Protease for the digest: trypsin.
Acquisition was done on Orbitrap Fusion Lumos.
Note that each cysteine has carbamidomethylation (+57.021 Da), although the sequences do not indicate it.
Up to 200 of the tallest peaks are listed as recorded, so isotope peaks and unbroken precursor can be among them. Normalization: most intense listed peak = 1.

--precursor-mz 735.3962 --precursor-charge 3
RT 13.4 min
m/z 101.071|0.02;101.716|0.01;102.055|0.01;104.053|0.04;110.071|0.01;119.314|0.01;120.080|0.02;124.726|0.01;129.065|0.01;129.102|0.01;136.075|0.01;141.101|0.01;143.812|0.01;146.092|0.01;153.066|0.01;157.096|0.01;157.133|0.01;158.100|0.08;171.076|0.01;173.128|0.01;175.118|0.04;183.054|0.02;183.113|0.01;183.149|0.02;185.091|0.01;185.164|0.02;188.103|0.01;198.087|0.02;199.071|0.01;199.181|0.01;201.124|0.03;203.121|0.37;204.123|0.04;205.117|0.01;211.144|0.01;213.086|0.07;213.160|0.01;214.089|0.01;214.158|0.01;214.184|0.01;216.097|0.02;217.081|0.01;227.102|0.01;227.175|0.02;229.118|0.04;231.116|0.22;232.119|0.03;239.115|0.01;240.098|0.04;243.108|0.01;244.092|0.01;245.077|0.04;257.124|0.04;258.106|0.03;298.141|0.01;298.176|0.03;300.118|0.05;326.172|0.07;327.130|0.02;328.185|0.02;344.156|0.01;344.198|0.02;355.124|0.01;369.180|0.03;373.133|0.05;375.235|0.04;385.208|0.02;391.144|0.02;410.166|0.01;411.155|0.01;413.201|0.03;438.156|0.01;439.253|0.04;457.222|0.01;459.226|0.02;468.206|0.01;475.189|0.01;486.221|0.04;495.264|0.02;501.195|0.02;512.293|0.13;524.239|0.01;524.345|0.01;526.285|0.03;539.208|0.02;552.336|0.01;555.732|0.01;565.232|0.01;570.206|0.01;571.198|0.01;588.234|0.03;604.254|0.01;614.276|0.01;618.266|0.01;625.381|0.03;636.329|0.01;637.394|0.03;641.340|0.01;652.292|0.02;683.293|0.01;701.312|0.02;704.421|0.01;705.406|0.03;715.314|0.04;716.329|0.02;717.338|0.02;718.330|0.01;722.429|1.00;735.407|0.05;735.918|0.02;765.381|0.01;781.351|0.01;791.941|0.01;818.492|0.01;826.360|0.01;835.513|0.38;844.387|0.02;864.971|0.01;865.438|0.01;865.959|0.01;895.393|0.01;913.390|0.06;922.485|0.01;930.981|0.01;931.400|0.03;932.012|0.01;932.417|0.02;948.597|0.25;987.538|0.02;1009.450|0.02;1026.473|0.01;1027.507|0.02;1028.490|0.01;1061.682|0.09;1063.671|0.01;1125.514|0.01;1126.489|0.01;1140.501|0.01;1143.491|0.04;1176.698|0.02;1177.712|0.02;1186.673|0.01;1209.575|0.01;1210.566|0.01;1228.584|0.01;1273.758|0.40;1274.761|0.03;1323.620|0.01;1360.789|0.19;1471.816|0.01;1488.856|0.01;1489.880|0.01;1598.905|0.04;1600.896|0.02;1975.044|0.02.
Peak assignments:
- y1 +R, 175.118
- y3 +SL, 375.235
- y4 +H, 512.293
- y5 +I, 625.381
- y6 +P, 722.429
- y7 +L, 835.513
- y8 +I, 948.597
- y9 +I, 1061.682
- y10 +D, 1176.698
- y11 +P, 1273.758
- y11(2+), 637.394
- y12 +S, 1360.789
- y13 +Q, 1488.856
- y16(2+) +DEQ, 930.981
- y17(2+) +I, 987.538
- b2 +MV, 231.116
- b3 +I, 344.198
- b4 +D, 459.226
- b6 +EQ, 716.329
- b7 +Q, 844.387
- b10 +SPD, 1143.491
- y4-NH3, 495.264
- y6-H2O, 704.421
- y6-NH3, 705.406
- y7-NH3, 818.492
- y13-NH3, 1471.816
- y14-H2O, 1598.905
- y15-NH3(2+), 864.971
- y16-NH3(2+), 922.485
- a2, 203.121
- SP-CO internal, 157.096
- SL-CO internal, 173.128
- SL-H2O internal, 183.113
- LP-CO internal, 183.149
- SP internal, 185.091
- VI-CO internal, 185.164
- QS-CO internal, 188.103
- QS-H2O internal, 198.087
- II-CO internal, 199.181
- SL internal, 201.124
- LP internal, 211.144
- PD internal, 213.086
- VI internal, 213.160
- QS internal, 216.097
- DE-CO internal, 217.081
- II internal, 227.175
- ID internal, 229.118
- EQ-H2O internal, 240.098
- DE internal, 245.077
- QQ internal, 257.124
- EQ internal, 258.106
- SPD internal, 300.118
- PDI internal, 326.172
- VID internal, 328.185
- QQS internal, 344.156
- SPDI internal, 413.201
- PDII internal, 439.253
- DEQQ internal, 501.195
- PDIIL internal, 552.336
- imm Q, 101.071
- imm E, 102.055
- imm M, 104.053
- imm H, 110.071
- a2+i, 204.123
- PD internal+i, 214.089
- b2+i, 232.119
- y11+i, 1274.761
Proposed peptides:
1. MVIDEQQSPDIILPIHSLR | 99%
Modifications: none; Molecular formula: C97H162N26O30S; Calculated mass: 2203.1671 Da; Explained intensity: 77%; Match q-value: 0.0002; Residues whose order the peaks leave open: M1-V2, E5-Q6, S17-L18
Likely interfering peptide: NEEIQSFIYSLK [z=2] - b2 244.092, b3 373.133, b4 486.221, b5 614.276, b6 701.312